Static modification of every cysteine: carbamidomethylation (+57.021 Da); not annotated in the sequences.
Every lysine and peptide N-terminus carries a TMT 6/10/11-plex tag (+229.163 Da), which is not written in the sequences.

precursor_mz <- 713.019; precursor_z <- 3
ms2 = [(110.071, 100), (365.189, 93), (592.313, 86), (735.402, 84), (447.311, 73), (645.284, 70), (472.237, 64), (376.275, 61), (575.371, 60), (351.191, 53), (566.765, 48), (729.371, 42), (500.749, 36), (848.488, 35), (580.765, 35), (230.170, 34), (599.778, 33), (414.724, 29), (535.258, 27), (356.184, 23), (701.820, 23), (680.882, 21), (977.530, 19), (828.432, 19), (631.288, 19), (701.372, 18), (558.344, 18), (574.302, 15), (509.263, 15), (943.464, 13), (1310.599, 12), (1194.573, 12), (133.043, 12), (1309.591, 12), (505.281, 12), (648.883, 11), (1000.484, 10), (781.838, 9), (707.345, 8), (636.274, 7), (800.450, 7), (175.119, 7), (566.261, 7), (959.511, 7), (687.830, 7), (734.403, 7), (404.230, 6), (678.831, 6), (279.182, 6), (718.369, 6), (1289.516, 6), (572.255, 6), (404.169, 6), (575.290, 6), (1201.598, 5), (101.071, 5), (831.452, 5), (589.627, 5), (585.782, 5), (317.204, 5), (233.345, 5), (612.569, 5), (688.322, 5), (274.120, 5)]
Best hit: SSTSHVDGCELCQAK (99%)
Modified residues: only the fixed ones | Elemental formula: C81[13C]8H147N23[15N]2O31S2 | Theoretical neutral mass: 2136.0345 Da | Share of listed intensity explained: 79% | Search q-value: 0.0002 | Precursor neutral mass: 2136.035 Da | Residues whose order the peaks leave open: none
Peak assignments: 101.071 [Imm-Q] | 110.071 [Imm-H] | 133.043 [Imm-C(cam)] | 230.170 [whole tag] | 274.120 [internal-LC] | 317.204 [b1] | 356.184 [b5-H2O(2+)] | 365.189 [b5(2+)] | 376.275 [y1] | 404.230 [b2] | 414.724 [b6(2+)] | 447.311 [y2] | 472.237 [b7(2+)] | 500.749 [b8(2+)] | 505.281 [b3] | 558.344 [y3-NH3] | 574.302 [b4-H2O] | 575.371 [y3] | 580.765 [b9(2+)] | 592.313 [b4] | 636.274 [b10-H2O(2+)] | 645.284 [b10(2+)] | 701.372 [a5] | 701.820 [b11(2+)] | 707.345 [precursor-NH3(3+)] | 718.369 [y4-NH3] | 729.371 [b5] | 735.402 [y4] | 781.838 [b12(2+)] | 800.450 [a6] | 828.432 [b6] | 831.452 [y5-NH3] | 848.488 [y5] | 943.464 [b7] | 959.511 [y6-H2O] | 977.530 [y6] | 1000.484 [b8] | 1194.573 [y8] | 1309.591 [y9] | 1310.599 [y9+i]

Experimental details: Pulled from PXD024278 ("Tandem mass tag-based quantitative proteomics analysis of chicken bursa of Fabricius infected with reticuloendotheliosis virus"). Organism: Gallus gallus. Recorded for this sample: strain: specific-pathogen-free chicken; material: bursa of Fabricius; fraction: 5. Enzyme: trypsin. The instrument in this experiment was Q Exactive Plus; ions were fragmented by HCD.